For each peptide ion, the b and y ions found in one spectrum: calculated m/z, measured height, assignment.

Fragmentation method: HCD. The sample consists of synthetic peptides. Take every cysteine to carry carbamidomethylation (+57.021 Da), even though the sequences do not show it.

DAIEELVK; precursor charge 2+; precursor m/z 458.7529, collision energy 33
147.113	32 "y1+"
187.071	41 "b2+"
246.181	32 "y2+"
300.155	4 "b3+"
359.265	19 "y3+"
365.721	5 "y6++"
488.308	28 "y4+"
558.241	3 "b5+"
617.350	100 "y5+"
730.435	64 "y6+"
801.472	2 "y7+"

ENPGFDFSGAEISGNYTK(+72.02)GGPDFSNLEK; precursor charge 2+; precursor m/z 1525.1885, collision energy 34
147.113	13 "y1+"
244.093	10 "b2+"
389.239	15 "y3+"
398.167	14 "b4+"
503.282	19 "y4+"
590.314	41 "y5+"
737.383	54 "y6+"
949.463	44 "y8+"
1006.484	46 "y9+"
1063.505	100 "y10+"
1263.622	29 "y11+"
1364.669	21 "y12+"
1785.829	21 "y16+"

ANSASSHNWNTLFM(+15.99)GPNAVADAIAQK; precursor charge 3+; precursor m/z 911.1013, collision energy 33
147.113	36 "y1+"
186.087	22 "b2+"
275.171	17 "y2+"
346.208	63 "y3+"
459.293	13 "y4+"
530.330	40 "y5+"
549.301	19 "y11++"
585.750	31 "b11++"
645.357	33 "y6+"
651.330	9 "y13++"
655.279	12 "b7+"
716.394	100 "y7+"
769.322	16 "b8+"
815.462	60 "y8+"
886.499	30 "y9+"
955.402	35 "b9+"
1000.542	12 "y10+"
1069.445	29 "b10+"
1097.595	53 "y11+"
1154.616	93 "y12+"
1170.492	32 "b11+"
1283.576	35 "b12+"
1301.652	25 "y13+"
1430.645	22 "b13+"
1448.720	11 "y14+"

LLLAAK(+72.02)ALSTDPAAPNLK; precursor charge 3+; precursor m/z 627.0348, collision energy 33
147.113	21 "y1+"
227.175	32 "b2+"
260.197	8 "y2+"
340.259	9 "b3+"
341.729	5 "b6++"
355.713	57 "y7++"
471.293	65 "y4+"
482.334	5 "b5+"
542.330	28 "y5+"
613.367	24 "y6+"
682.450	14 "b6+"
710.420	100 "y7+"
753.487	21 "b7+"
825.446	12 "y8+"
866.571	5 "b8+"
926.494	25 "y9+"
1013.526	16 "y10+"
1126.610	4 "y11+"
1197.647	5 "y12+"

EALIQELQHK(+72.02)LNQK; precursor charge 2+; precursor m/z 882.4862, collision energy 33
147.113	34 "y1+"
201.087	100 "b2+"
275.171	14 "y2+"
314.171	95 "b3+"
389.214	39 "y3+"
427.255	13 "b4+"
502.298	23 "y4+"
669.362	11 "y10++"
684.356	15 "b6+"
702.414	30 "y5+"
725.904	37 "y11++"
782.446	17 "y12++"
797.440	7 "b7+"
817.965	10 "y13++"
839.473	46 "y6+"
967.532	17 "y7+"
1080.616	46 "y8+"
1209.659	51 "y9+"
1262.674	23 "b10+"
1337.717	51 "y10+"
1375.758	16 "b11+"
1450.801	24 "y11+"

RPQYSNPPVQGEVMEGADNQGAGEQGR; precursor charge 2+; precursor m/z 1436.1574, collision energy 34
175.119	15 "y1+"
254.161	19 "b2+"
360.199	21 "y3+"
746.358	38 "b6+"
916.423	100 "y9+"
1031.450	11 "y10+"
1159.509	19 "y12+"
1452.723	14 "b13+"
1955.892	21 "b18+"

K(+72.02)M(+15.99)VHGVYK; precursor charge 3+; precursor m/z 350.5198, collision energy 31
147.113	100 "y1+"
205.126	2 "y3++"
224.117	1 "b3++"
292.647	43 "b4++"
302.166	65 "y5++"
310.176	65 "y2+"
321.157	45 "b5++"
348.159	17 "b2+"
351.700	59 "y6++"
370.692	30 "b6++"
409.245	7 "y3+"
425.218	64 "y7++"
447.227	7 "b3+"
452.223	9 "b7++"
466.266	86 "y4+"
584.286	13 "b4+"
603.325	29 "y5+"
641.308	16 "b5+"
702.393	4 "y6+"
740.376	33 "b6+"
849.429	2 "y7+"

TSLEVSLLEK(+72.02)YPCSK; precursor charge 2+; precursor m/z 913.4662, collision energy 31
147.113	100 "y1+"
189.087	18 "b2+"
234.145	52 "y2+"
302.171	39 "b3+"
394.175	6 "y3+"
431.214	46 "b4+"
530.282	41 "b5+"
617.314	7 "b6+"
730.398	3 "b7+"
796.897	22 "b13++"
1096.534	6 "y8+"
1296.650	10 "y10+"
1432.757	3 "b12+"